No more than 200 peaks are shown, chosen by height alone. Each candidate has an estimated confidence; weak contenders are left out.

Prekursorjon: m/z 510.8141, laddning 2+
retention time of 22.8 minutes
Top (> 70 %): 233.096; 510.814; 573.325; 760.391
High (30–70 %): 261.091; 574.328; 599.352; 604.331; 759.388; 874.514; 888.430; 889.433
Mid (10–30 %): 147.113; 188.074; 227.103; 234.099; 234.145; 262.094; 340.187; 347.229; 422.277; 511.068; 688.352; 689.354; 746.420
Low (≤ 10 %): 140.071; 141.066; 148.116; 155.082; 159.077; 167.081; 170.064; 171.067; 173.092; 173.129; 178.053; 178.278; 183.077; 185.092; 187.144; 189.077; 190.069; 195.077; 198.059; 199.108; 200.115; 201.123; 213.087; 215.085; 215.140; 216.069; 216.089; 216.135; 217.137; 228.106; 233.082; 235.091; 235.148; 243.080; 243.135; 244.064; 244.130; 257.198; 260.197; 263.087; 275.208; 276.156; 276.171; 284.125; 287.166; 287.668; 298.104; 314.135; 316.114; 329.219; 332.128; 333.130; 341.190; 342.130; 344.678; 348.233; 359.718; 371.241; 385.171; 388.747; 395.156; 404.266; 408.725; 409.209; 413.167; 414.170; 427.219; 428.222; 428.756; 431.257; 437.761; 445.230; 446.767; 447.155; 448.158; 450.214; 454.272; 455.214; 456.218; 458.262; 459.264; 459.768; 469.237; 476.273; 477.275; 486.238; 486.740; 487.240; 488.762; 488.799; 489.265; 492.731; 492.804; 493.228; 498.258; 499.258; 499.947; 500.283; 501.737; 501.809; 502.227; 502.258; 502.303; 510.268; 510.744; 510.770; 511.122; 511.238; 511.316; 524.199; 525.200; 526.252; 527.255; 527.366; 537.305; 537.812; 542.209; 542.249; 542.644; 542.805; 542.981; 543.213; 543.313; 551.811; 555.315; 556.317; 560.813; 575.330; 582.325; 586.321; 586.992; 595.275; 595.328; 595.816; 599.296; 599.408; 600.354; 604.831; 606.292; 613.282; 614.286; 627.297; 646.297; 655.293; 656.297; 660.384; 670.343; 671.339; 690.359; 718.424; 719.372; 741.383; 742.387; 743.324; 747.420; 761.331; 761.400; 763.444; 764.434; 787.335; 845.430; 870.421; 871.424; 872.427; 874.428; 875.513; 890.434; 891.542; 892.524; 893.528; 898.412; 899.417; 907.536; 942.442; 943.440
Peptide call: ITRLDFKK (90%)
Mods: none; Monoisotopic mass: 1019.6128 Da; Precursor error: +0.9 ppm; Cleavages seen: 7 of 7; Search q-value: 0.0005; Measured neutral mass: 1019.614 Da; Order taken from the database: none
Explained peaks: 147.113 y1, 148.116 y1+i, 187.144 a2, 215.140 b2, 257.198 y2-H2O, 275.208 y2, 371.241 b3, 404.266 y3-H2O, 422.277 y3, 428.756 b7-H2O²⁺, 437.761 b7²⁺, 454.272 y7²⁺, 501.809 precursor-H2O²⁺, 502.303 precursor-NH3²⁺, 510.814 precursor²⁺, 537.305 y4, 582.325 b5-NH3, 599.352 b5, 600.354 b5+i, 718.424 a6, 746.420 b6, 747.420 b6+i, 874.514 b7, 875.513 b7+i, 907.536 y7
Probably co-isolated: MEADPELSK, 2+, precursor 510.24. Ions: 234.145 y2, 261.091 b2, 332.128 b3, 347.229 y3, 447.155 b4, 476.273 y4, 573.325 y5, 688.352 y6, 759.388 y7, 888.430 y8

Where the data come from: The study covers Homo sapiens and Mus musculus. Conditions of this sample: genotype: JMJD5 wild type. The enzyme used for digestion was trypsin. Spectra were acquired by HCD fragmentation; the instrument was Orbitrap Fusion Lumos.